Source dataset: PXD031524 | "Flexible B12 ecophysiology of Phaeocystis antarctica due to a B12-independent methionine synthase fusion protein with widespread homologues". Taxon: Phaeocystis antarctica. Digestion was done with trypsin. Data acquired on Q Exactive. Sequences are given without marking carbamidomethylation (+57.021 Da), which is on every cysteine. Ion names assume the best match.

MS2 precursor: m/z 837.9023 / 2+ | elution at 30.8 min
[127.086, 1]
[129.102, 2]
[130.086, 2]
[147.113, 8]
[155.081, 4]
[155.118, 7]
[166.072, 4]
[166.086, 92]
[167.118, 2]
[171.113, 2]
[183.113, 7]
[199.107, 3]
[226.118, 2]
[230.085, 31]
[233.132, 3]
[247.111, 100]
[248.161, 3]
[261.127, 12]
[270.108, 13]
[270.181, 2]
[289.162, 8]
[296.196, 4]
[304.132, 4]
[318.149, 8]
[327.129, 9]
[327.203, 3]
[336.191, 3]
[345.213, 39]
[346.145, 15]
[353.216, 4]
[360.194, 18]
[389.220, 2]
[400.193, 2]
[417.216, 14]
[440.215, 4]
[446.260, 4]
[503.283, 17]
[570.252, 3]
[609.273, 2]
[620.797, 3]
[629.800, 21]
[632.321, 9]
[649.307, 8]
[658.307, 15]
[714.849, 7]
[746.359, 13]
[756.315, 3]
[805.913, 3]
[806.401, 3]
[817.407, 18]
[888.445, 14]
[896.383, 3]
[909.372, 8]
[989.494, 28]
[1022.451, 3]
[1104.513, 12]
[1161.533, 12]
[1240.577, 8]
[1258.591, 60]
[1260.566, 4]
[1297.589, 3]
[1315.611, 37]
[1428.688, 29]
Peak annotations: 247.111 (b2), 1258.591 (y13), 345.213 (y3), 1315.611 (y14), 1428.688 (y15), 989.494 (y10), 629.800 (y13++), 817.407 (y8), 360.194 (b3), 503.283 (y5), 658.307 (y14++), 888.445 (y9), 417.216 (b4), 270.108 (internal-PGD), 746.359 (y7), 1104.513 (y11), 1161.533 (y12), 261.127 (internal-M[Oxidation]L), 632.321 (y6), 327.129 (internal-GPGD), 1240.577 (y13-H2O), 318.149 (internal-M[Oxidation]LG), 147.113 (y1), 649.307 (y14-H2O++), 714.849 (y15++), 183.113 (b2-CH4SO), 446.260 (y4), 353.216 (b4-CH4SO), 296.196 (b3-CH4SO), 155.081 (internal-GP), 248.161 (y2), 327.203 (y3-H2O), 1297.589 (y14-H2O), 233.132 (internal-M[Oxidation]L-CO), 620.797 (y13-H2O++), 199.107 (internal-TP), 171.113 (internal-LG), 389.220 (a4), 130.086 (y1-NH3), 129.102 (y1-H2O), 127.086 (internal-GP-CO)
Sequence: VM[Oxidation]LGPGDTAANEGTPTK
Reliability: 99%
Formula: C69H115N19O27S; Calculated monoisotopic mass: 1673.7931 Da; Precursor error: -1.8 ppm; Cleavages seen: 15 of 16; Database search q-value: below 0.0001; Protein: Uncharacterized protein (PANT1444_LOCUS16437, A0A7S0F3D2); Taxon: Phaeocystis antarctica; Order not shown by the fragments: V1-M2